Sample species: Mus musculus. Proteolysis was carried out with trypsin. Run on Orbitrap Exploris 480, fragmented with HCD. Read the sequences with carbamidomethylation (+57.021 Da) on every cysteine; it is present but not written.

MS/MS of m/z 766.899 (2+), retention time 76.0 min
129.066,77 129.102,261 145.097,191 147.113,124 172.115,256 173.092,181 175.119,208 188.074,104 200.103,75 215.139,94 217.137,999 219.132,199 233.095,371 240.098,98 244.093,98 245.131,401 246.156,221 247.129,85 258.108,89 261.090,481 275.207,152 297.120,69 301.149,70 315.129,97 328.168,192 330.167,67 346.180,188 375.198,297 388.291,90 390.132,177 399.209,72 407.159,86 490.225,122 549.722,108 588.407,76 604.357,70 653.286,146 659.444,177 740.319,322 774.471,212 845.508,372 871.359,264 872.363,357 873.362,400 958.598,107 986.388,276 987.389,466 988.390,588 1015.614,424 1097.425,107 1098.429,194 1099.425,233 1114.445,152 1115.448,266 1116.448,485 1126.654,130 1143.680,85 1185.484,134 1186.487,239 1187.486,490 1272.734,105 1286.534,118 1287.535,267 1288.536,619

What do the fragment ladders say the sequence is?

For precursor m/z 766.899 and charge 2+: neutral mass 1531.783 Da.

y ladder as read from the C-terminus, with water plus a proton (19.018) as the base:
y1 147.113: +128.095 = K
y2 275.207: +128.094 = K
y3 388.291: +113.084 = L/I
y5 588.407: +200.116 = tentatively L/I + S, or T + V, order unknown
y6 659.444: +71.037 = A
y7 774.471: +115.027 = D
y8 845.508: +71.037 = A
y9 958.598: +113.090 = L/I
y10 1015.614: +57.016 = G
y11 1143.680: +128.066 = Q
How far from the last y ion to MH+? 389.11 = an unresolved gap

b fragments, read from the N-terminus, starting with one proton (1.007):
b2 261.090: +260.083 = tentatively E + M, order unknown
b3 390.132: +129.042 = E

These singly charged ions give only part of the sequence: [260.083]EQGLADA[200.116]LKK. L is written for L/I.

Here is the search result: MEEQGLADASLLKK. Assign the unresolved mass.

ME accounts for the 260.083 gap (calc. 260.083).
SL accounts for the 200.116 gap (calc. 200.116).
The whole peptide comes to 1531.792 Da, against 1531.783 measured.

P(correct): 0.99
Identified fragments:
m/z 147.113: y1
m/z 275.207: y2
m/z 388.291: y3
m/z 588.407: y5
m/z 659.444: y6
m/z 774.471: y7
m/z 845.508: y8
m/z 958.598: y9
m/z 1015.614: y10
m/z 1143.680: y11
m/z 261.090: b2
m/z 390.132: b3
m/z 129.102: y1-18
m/z 1126.654: y11-17
m/z 233.095: a2
m/z 258.108: int ADA
m/z 297.120: int EQG-18
m/z 315.129: int EQG
Looks chimeric with: MLTAQDMSYDEAR [z=2] - y1 175.119, b2 245.131, y2 246.156, b3 346.180, y3 375.198, y4 490.225, y5 653.286, y6 740.319, y7 871.359, y8 986.388, y9 1114.445, y10 1185.484, y11 1286.534